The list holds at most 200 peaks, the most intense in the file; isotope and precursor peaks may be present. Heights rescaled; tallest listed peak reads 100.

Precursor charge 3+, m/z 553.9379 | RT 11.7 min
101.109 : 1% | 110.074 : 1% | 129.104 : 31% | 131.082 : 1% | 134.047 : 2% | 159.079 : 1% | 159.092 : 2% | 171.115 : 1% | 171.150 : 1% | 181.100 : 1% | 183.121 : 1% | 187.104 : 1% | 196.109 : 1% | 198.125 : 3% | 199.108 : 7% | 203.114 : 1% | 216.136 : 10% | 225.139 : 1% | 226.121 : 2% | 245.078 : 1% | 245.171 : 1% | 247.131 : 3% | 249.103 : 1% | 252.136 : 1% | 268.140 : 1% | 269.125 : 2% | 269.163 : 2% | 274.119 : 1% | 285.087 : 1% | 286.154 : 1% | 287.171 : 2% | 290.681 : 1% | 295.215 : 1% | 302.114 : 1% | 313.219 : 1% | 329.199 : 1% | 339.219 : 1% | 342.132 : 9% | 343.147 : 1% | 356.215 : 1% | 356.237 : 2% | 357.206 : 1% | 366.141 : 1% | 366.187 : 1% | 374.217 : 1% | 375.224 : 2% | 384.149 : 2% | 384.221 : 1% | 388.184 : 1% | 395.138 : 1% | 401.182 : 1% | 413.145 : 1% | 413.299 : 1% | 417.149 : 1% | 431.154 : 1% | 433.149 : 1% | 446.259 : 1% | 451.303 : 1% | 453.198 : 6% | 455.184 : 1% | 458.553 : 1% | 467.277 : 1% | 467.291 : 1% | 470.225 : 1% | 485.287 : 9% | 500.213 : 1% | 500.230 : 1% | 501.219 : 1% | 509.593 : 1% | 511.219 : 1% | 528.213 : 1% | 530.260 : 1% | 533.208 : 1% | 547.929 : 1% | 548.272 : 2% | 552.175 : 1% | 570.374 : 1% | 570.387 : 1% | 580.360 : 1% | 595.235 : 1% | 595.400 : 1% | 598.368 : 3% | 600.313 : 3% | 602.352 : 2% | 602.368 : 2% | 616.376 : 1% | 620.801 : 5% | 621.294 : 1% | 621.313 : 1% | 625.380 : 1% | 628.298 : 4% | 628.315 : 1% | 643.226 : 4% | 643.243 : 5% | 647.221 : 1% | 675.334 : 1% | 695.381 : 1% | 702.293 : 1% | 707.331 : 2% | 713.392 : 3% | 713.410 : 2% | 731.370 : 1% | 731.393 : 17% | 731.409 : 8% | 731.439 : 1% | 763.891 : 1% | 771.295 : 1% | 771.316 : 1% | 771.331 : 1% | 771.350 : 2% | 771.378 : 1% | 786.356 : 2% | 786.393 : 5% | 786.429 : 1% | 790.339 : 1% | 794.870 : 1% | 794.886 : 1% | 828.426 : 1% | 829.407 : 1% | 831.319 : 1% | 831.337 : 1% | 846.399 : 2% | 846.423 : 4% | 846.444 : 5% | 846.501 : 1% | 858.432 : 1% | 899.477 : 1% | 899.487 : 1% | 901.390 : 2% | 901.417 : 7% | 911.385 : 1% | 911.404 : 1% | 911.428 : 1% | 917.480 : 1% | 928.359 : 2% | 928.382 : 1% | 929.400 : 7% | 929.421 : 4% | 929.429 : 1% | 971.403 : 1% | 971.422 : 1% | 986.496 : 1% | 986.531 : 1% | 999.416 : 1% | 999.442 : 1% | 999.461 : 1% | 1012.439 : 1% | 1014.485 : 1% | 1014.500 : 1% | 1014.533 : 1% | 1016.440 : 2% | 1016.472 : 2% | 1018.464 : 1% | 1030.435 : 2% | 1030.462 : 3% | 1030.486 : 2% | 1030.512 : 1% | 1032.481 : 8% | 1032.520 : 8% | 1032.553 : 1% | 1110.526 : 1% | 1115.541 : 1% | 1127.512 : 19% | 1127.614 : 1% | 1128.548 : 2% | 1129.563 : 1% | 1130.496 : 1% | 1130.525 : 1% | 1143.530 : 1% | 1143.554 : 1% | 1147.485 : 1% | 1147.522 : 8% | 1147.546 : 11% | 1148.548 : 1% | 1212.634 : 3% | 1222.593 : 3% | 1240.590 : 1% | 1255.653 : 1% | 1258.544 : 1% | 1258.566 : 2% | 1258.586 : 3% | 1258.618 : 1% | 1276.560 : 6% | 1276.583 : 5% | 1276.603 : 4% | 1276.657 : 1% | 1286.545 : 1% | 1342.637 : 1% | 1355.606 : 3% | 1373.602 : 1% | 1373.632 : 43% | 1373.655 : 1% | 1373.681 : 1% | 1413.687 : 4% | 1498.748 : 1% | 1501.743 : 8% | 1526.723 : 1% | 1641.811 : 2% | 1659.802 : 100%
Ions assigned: y1 134.047, y2 247.131, y3 375.224, y4 446.259, y5 602.368, y6 731.409, y7 846.423, y8 1032.520, y9 1147.546, y10 1276.583, y11 1373.632, y11 3+ 458.553, y12 1501.743, y13 2+ 794.886, y13 3+ 530.260, b2 159.079, b3 287.171, b4 384.221, b6 628.298, b8 929.400, b12 1413.687, b12 2+ 707.331, b13 2+ 763.891, y6-H2O 713.392, y6-H2O 2+ 357.206, y7-H2O 828.426, y7-NH3 829.407, y8-H2O 1014.500, y9-NH3 1130.525, y10-H2O 1258.566, y11-H2O 1355.606, y13-NH3 2+ 786.356, b3-H2O 269.163, b8-H2O 911.385, a2 131.082, a8 901.417, precursor-H2O 3+ 547.929, precursor-NH3 3+ 548.272, precursor 1659.802, int(PED) 342.132, int(DER) 401.182, int(KPED) 470.225, int(ERAK) 485.287, int(PEDW) 528.213, int(PEDWD) 643.243, immonium K 101.109, immonium W 159.092, y9 isotope 1148.548
Candidate: ASKPEDWDERAKID (very high)
Chemical formula: C71H110N20O26
Intensity explained: 51%
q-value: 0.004
Protein: Calreticulin (CALR, P27797)
Location: 213-226
Taxon: Homo sapiens
Residues the ladder does not order: none

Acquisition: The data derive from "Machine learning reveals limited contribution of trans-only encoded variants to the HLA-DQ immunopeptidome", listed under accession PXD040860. Sample origin: Homo sapiens. Conditions of this sample: run type: fraction series; strain: IHW09100; material: HLA-homozygous B lymphoblastoid cells; medium: RPMI with 15% fetal bovine serum and sodium pyruvate; extract: HLA-DQ-bound peptides (SPVL3 antibody affinity eluate); fraction: RP-HPLC fraction 17. No protease was used to prepare these peptides. Data were collected on TripleTOF 5600.